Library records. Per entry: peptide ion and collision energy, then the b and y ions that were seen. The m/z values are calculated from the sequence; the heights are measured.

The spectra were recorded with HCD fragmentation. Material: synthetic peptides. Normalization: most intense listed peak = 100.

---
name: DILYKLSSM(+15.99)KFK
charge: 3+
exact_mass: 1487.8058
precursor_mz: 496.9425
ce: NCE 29
productMz: [147.11, 229.12, 294.18, 328.68, 342.20, 372.19, 422.28, 428.73, 492.78, 505.27, 569.31, 574.31, 630.85, 656.34, 687.40, 743.38, 746.44, 856.46, 984.55]
height: [4, 22, 3, 1, 3, 1, 1, 1, 18, 1, 1, 33, 100, 3, 1, 8, 1, 11, 3]
assignment: ["y1", "b2", "y2", "y5++", "b3", "y6++", "y3", "y7++", "y8++", "b4", "y4", "y9++", "y10++", "y5", "y11++", "y6", "b6", "y7", "y8"]

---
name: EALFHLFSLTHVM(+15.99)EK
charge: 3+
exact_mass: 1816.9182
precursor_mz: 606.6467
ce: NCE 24
productMz: [147.11, 201.09, 314.17, 330.16, 380.69, 423.19, 480.74, 522.26, 554.28, 598.30, 610.82, 648.84, 659.32, 679.35, 711.38, 752.88, 760.37, 771.89, 809.43, 836.41, 844.95, 945.48, 960.48, 1107.55, 1220.63]
height: [13, 38, 21, 23, 24, 11, 17, 26, 13, 10, 35, 9, 31, 100, 10, 70, 28, 4, 63, 17, 13, 10, 11, 10, 3]
assignment: ["y1", "b2", "b3", "y5++", "y6++", "y3", "y8++", "y4", "y9++", "b5", "y10++", "b11++", "y5", "y11++", "b6", "y12++", "y6", "b13++", "y13++", "b14++", "y14++", "b8", "y8", "y9", "y10"]

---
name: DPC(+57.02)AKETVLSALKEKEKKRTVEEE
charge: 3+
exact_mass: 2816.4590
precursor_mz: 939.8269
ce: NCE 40
productMz: [148.06, 213.09, 373.12, 444.15, 572.25, 762.36, 766.92, 823.46, 890.46, 902.49, 959.04, 1018.55, 1059.09, 1123.62, 1147.60, 1275.69, 1404.73]
height: [32, 56, 100, 27, 14, 34, 14, 12, 42, 18, 13, 58, 14, 23, 52, 45, 35]
assignment: ["y1", "b2", "b3", "b4", "b5", "y6", "y12++", "y13++", "y7", "y15++", "y16++", "y8", "y18++", "y19++", "y9", "y10", "y11"]

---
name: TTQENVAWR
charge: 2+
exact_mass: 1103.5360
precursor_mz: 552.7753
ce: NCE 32
productMz: [175.12, 203.10, 361.20, 432.24, 451.73, 460.20, 531.30, 574.25, 645.35, 774.39, 902.45, 1003.50]
height: [16, 23, 37, 85, 4, 4, 30, 2, 70, 100, 99, 7]
assignment: ["y1", "b2", "y2", "y3", "y7++", "b4", "y4", "b5", "y5", "y6", "y7", "y8"]

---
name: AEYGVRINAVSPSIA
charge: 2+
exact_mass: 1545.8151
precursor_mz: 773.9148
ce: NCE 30
productMz: [201.09, 203.14, 290.17, 364.15, 387.22, 421.17, 452.24, 474.26, 487.76, 520.24, 537.29, 573.32, 580.81, 629.33, 644.36, 672.85, 676.34, 729.39, 789.43, 903.47, 974.51, 1027.59, 1073.57, 1160.61, 1183.68, 1344.69, 1346.74]
height: [14, 28, 8, 2, 96, 3, 2, 37, 11, 1, 5, 1, 15, 6, 1, 4, 6, 1, 4, 7, 19, 4, 84, 100, 3, 17, 2]
assignment: ["b2", "y2", "y3", "b3", "y4", "b4", "b8++", "y5", "b9++", "b5", "b10++", "y6", "b11++", "b12++", "y7", "b13++", "b6", "b14++", "b7", "b8", "b9", "y10", "b10", "b11", "y12", "b13", "y13"]

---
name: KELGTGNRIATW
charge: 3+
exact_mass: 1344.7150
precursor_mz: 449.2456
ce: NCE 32
productMz: [205.10, 258.14, 306.14, 371.23, 428.25, 428.74, 485.28, 520.80, 529.30, 544.80, 571.32, 646.37, 700.36, 760.41, 817.43, 1040.58]
height: [100, 15, 36, 16, 8, 50, 24, 43, 5, 2, 31, 4, 4, 4, 5, 3]
assignment: ["y1", "b2", "y2", "b3", "b4", "b8++", "b9++", "b10++", "b5", "y10++", "b11++", "y5", "b7", "y6", "y7", "b10"]

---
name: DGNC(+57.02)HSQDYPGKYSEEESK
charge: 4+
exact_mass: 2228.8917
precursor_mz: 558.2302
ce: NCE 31
productMz: [147.11, 173.06, 234.14, 287.10, 336.11, 363.19, 385.18, 400.14, 436.19, 439.54, 457.66, 492.23, 500.24, 528.75, 577.27, 584.19, 595.26, 621.27, 648.61, 658.80, 671.22, 686.62, 705.63, 708.30, 716.32, 780.35, 799.28, 823.86, 871.37, 892.39, 914.31, 999.46, 1056.48, 1077.37, 1153.54]
height: [6, 8, 20, 2, 1, 4, 15, 1, 2, 1, 5, 6, 6, 8, 100, 2, 4, 5, 9, 16, 2, 8, 6, 19, 7, 1, 5, 6, 23, 3, 15, 3, 8, 3, 5]
assignment: ["y1", "b2", "y2", "b3", "b6++", "y3", "y10+++", "b7++", "y7++", "y11+++", "b8++", "y4", "y8++", "y9++", "y10++", "b5", "y15+++", "y5", "y16+++", "y11++", "b6", "y17+++", "y18+++", "y6", "y12++", "y13++", "b7", "y14++", "y7", "y15++", "b8", "y8", "y9", "b9", "y10"]